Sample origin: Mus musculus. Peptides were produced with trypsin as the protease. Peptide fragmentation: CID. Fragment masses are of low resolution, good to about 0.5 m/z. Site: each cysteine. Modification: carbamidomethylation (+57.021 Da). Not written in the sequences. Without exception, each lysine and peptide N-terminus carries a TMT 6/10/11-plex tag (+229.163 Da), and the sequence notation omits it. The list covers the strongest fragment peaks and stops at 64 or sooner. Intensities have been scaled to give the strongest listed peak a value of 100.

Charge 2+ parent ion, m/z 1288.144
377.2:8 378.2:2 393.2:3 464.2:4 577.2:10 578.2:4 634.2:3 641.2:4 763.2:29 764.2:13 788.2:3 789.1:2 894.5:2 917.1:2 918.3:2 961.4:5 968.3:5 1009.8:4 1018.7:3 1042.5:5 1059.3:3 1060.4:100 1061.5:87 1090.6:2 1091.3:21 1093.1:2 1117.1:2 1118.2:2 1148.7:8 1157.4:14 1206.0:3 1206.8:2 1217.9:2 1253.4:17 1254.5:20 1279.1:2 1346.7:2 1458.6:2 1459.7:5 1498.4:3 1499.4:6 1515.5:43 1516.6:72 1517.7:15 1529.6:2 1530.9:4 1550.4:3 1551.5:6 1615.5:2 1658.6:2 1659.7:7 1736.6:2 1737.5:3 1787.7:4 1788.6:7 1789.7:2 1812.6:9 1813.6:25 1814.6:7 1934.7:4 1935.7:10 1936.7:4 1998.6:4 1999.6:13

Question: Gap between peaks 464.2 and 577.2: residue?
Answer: Spacing 113.0 -> leucine or isoleucine (L/I), residue mass 113.1.

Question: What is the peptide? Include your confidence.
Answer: YAIGEPTVPSTLAEEFTYNPF
Confidence: 99%

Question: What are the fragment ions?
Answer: 377.2 y3 | 378.2 y3 13C | 393.2 b1 | 464.2 b2 | 577.2 b3 | 578.2 b3 13C | 634.2 b4 | 641.2 y5 | 763.2 b5 | 764.2 b5 13C | 788.2 y6 | 789.1 y6 13C | 961.4 b7 | 1042.5 b8-H2O | 1060.4 b8 | 1157.4 b9 | 1279.1 prec-H2O^2 | 1458.6 b12 | 1515.5 y13 | 1529.6 b13 | 1658.6 b14 | 1787.7 b15 | 1812.6 y16

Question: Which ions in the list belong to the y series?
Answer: y3, y5, y6, y13 and y16.

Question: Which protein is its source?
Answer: Hydroxyacylglutathione hydrolase, mitochondrial (Hagh, Q99KB8), residues 253 to 273.

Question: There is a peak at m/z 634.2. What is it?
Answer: The signal at m/z 634.2 is annotated b4: the first 4 residues (YAIG), charge 1+.

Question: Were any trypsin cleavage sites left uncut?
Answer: No missed sites.